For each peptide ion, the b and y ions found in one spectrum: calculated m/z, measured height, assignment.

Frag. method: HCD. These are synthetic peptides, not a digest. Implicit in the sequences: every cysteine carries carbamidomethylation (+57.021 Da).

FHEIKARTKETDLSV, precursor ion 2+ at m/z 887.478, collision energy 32
- 285.13,100 = b2+
- 414.18,76 = b3+
- 527.26,13 = b4+
- 655.36,13 = b5+
- 728.88,49 = b12++
- 785.42,66 = b13++
- 828.94,39 = b14++
- 1111.64,11 = b9+
- 1247.70,24 = y11+
- 1360.78,15 = y12+
- 1489.82,22 = y13+

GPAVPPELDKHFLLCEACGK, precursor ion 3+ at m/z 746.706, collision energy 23
- 147.11,1 = y1+
- 155.08,2 = b2+
- 226.12,12 = b3+
- 325.19,27 = b4+
- 364.16,1 = y3+
- 422.24,1 = b5+
- 617.79,1 = y10++
- 644.84,1 = b12++
- 681.84,2 = y11++
- 701.38,1 = b13++
- 724.28,1 = y6+
- 757.92,1 = b14++
- 761.42,1 = b8+
- 837.36,1 = y7+
- 876.45,1 = b9+
- 908.94,4 = y15++
- 950.44,1 = y8+
- 957.47,100 = y16++
- 1007.00,3 = y17++
- 1042.52,2 = y18++
- 1097.51,1 = y9+
- 1234.57,1 = y10+

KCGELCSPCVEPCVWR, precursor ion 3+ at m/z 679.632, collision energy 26
- 175.12,3 = y1+
- 289.13,1 = b2+
- 310.65,1 = y4++
- 359.18,33 = y5++
- 361.20,10 = y2+
- 374.66,1 = b6++
- 418.18,2 = b7++
- 423.70,1 = y6++
- 460.27,3 = y3+
- 466.70,2 = b8++
- 473.23,1 = y7++
- 475.20,7 = b4+
- 546.72,9 = b9++
- 553.25,2 = y8++
- 588.28,10 = b5+
- 596.25,8 = b10++
- 601.78,60 = y9++
- 645.29,6 = y10++
- 660.77,6 = b11++
- 717.35,100 = y5+
- 748.31,12 = b6+
- 835.34,40 = b7+
- 846.39,38 = y6+
- 932.40,2 = b8+
- 945.46,24 = y7+
- 1092.43,10 = b9+
- 1105.49,9 = y8+
- 1191.50,4 = b10+
- 1202.54,14 = y9+
- 1289.58,1 = y10+
- 1320.54,7 = b11+

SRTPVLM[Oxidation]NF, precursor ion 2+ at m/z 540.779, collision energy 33
- 166.09,77 = y1+
- 280.13,17 = y2+
- 327.70,7 = b6++
- 345.19,8 = b3+
- 401.22,9 = b7++
- 427.16,12 = y3+
- 458.24,7 = b8++
- 541.31,76 = b5+
- 654.39,100 = b6+
- 801.43,50 = b7+
- 915.47,20 = b8+

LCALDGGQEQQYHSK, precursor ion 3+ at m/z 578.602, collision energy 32
- 147.11,90 = y1+
- 234.14,100 = y2+
- 274.12,79 = b2+
- 345.16,81 = b3+
- 371.20,50 = y3+
- 581.27,44 = y10++
- 638.78,65 = y11++
- 662.33,49 = y5+
- 730.84,59 = y13++
- 919.43,79 = y7+
- 1161.53,47 = y10+

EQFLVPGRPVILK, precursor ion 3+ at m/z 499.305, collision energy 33
- 147.11,16 = y1+
- 258.11,9 = b2+
- 260.20,10 = y2+
- 373.28,1 = y3+
- 391.77,1 = y7++
- 405.18,1 = b3+
- 440.29,100 = y8++
- 489.83,38 = y9++
- 546.37,9 = y10++
- 569.40,1 = y5+
- 619.90,16 = y11++
- 782.52,3 = y7+
- 879.58,46 = y8+
- 978.65,6 = y9+
- 1091.73,1 = y10+

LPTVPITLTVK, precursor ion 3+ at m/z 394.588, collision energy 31
- 147.11,53 = y1+
- 211.14,23 = b2+
- 246.18,32 = y2+
- 312.19,12 = b3+
- 347.23,52 = y3+
- 386.25,13 = y7++
- 411.26,63 = b4+
- 460.31,26 = y4+
- 508.31,16 = b5+
- 561.36,100 = y5+
- 621.40,4 = b6+
- 674.44,17 = y6+
- 771.50,9 = y7+

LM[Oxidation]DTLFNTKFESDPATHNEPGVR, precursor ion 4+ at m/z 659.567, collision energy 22
- 175.12,1 = y1+
- 261.13,19 = b2+
- 376.15,5 = b3+
- 404.71,3 = y7++
- 428.26,5 = y4+
- 455.23,2 = y8++
- 477.20,4 = b4+
- 519.24,1 = y14+++
- 539.28,100 = y10++
- 540.77,3 = b9++
- 557.30,2 = y5+
- 561.94,1 = y15+++
- 590.29,4 = b5+
- 595.62,2 = y16+++
- 596.79,1 = y11++
- 633.64,5 = y17+++
- 640.30,5 = y12++
- 671.35,3 = y6+
- 678.83,3 = b11++
- 682.66,11 = y18+++
- 693.65,1 = b18+++
- 704.83,4 = y13++
- 720.36,8 = y19+++
- 736.67,3 = b19+++
- 737.35,5 = b6+
- 754.04,8 = y20+++
- 778.36,10 = y14++
- 779.86,31 = b13++
- 792.38,63 = y21+++
- 808.41,2 = y7+
- 841.39,13 = y22+++
- 842.41,6 = y15++
- 851.40,1 = b7+
- 952.44,1 = b8+

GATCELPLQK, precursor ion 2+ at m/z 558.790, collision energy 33
- 129.07,8 = b2+
- 147.11,21 = y1+
- 230.11,8 = b3+
- 275.17,17 = y2+
- 388.26,7 = y3+
- 390.14,1 = b4+
- 444.24,11 = y7++
- 485.31,100 = y4+
- 494.76,5 = y8++
- 519.19,3 = b5+
- 598.39,31 = y5+
- 632.27,2 = b6+
- 727.43,33 = y6+
- 729.32,1 = b7+
- 842.41,1 = b8+
- 887.47,24 = y7+
- 988.51,8 = y8+

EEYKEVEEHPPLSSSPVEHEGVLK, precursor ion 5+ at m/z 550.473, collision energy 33
- 147.11,27 = y1+
- 228.13,2 = y6+++
- 259.09,6 = b2+
- 260.20,15 = y2+
- 336.52,27 = y9+++
- 341.70,6 = y6++
- 359.27,1 = y3+
- 365.53,2 = y10+++
- 406.22,5 = y7++
- 416.29,10 = y4+
- 455.75,13 = y8++
- 493.60,4 = y14+++
- 504.28,100 = y9++
- 525.95,13 = y15+++
- 545.33,11 = y5+
- 547.80,21 = y10++
- 571.64,2 = y16+++
- 587.26,4 = b9++
- 591.31,9 = y11++
- 634.83,13 = y12++
- 657.67,3 = y18+++
- 682.39,17 = y6+
- 691.37,5 = y13++
- 739.90,4 = y14++
- 778.36,3 = b20+++
- 778.36,3 = b6+
- 788.42,12 = y15++
- 811.43,25 = y7+
- 910.50,10 = y8+
- 1007.55,10 = y9+
- 1173.51,2 = b9+